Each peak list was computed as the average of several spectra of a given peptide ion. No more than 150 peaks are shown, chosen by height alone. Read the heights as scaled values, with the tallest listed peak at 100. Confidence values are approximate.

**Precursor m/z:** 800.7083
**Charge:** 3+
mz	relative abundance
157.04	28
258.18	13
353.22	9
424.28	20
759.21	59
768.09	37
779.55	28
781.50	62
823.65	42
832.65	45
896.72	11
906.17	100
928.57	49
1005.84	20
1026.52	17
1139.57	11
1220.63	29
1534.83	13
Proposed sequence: AGSSSSLFEQGEEYFHELINR
How sure: fairly high, 90%
Mods: none
Explained intensity: 84%
Backbone bonds with an ion: 8 of 20
Order taken from the database: A1-S5, S6-L7, Q10-E12, E13-Y14, H16-E17, L18-R21
Matched peaks: y14^2+ (906.17), y6 (781.50), y12-H2O^2+ (759.21), y7 (928.57), y13^2+ (832.65), y13-H2O^2+ (823.65), y12^2+ (768.09), y9 (1220.63), y1-H2O (157.04), y16^2+ (1005.84), y12 (1534.83), y4^2+ (258.18)

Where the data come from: Sample: Zea mays. Spectra were acquired by HCD fragmentation. Fragment tolerance: 0.5 m/z.